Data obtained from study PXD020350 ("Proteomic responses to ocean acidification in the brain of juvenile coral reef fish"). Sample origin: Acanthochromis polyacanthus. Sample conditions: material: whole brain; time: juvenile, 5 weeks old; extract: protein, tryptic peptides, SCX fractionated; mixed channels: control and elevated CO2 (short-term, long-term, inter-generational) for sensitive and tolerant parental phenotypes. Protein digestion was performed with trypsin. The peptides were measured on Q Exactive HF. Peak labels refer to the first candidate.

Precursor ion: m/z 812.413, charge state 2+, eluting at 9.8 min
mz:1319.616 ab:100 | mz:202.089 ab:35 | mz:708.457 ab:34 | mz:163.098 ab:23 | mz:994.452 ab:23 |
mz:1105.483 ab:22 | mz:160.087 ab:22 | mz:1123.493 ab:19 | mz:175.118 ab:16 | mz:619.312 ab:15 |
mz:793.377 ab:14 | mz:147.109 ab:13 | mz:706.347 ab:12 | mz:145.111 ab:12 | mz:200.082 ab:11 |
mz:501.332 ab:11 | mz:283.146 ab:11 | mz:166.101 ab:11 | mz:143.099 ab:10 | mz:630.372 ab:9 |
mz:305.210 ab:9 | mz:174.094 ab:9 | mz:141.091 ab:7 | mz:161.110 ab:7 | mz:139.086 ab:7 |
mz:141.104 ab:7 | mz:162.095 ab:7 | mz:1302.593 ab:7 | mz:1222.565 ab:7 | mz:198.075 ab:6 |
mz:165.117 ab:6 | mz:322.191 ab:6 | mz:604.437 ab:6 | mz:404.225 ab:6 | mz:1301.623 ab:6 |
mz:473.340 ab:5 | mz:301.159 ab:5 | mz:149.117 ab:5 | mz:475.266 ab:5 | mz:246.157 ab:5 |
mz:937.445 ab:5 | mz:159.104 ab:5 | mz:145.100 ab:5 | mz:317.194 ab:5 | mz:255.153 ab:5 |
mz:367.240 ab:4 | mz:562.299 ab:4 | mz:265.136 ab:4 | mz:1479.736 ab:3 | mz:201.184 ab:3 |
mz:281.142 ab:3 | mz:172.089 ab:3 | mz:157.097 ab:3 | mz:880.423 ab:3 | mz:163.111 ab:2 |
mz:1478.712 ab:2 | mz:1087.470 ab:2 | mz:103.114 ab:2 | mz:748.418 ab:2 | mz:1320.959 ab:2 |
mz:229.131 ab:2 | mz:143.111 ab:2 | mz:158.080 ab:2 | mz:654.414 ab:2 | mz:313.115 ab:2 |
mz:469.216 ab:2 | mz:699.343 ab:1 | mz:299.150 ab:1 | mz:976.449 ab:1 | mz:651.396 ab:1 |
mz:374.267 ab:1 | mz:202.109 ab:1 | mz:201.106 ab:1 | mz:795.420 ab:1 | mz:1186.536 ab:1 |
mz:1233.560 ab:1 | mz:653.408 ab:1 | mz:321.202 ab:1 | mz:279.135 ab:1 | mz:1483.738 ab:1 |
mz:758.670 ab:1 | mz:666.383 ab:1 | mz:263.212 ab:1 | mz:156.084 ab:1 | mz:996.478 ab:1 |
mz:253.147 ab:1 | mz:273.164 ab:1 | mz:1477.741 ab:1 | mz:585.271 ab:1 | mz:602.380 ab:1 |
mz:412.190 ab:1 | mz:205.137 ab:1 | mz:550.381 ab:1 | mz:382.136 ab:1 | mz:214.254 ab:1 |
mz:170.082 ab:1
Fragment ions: 175.118 [y1], 229.131 [y2-17], 246.157 [y2], 301.159 [y7-18(2+)], 305.210 [intact tag], 317.194 [y3], 374.267 [a1], 404.225 [y4], 469.216 [y11(2+)], 473.340 [a2], 475.266 [y5], 501.332 [b2], 562.299 [y6], 602.380 [a3], 619.312 [y7], 630.372 [b3], 706.347 [y8], 793.377 [y9], 880.423 [y10], 937.445 [y11], 976.449 [y12-18], 994.452 [y12], 1105.483 [y13-18], 1123.493 [y13], 1222.565 [y14]
Possible peptides:
1. (itraq8)-PVEGGSSSGSASAAR - very strong, 99%
Modified residues: an iTRAQ 8-plex tag on the N-terminus
Matched intensity: 31%
Bonds covered: 14 of 14
Precursor neutral mass: 1622.811 Da
Residues whose order the peaks leave open: none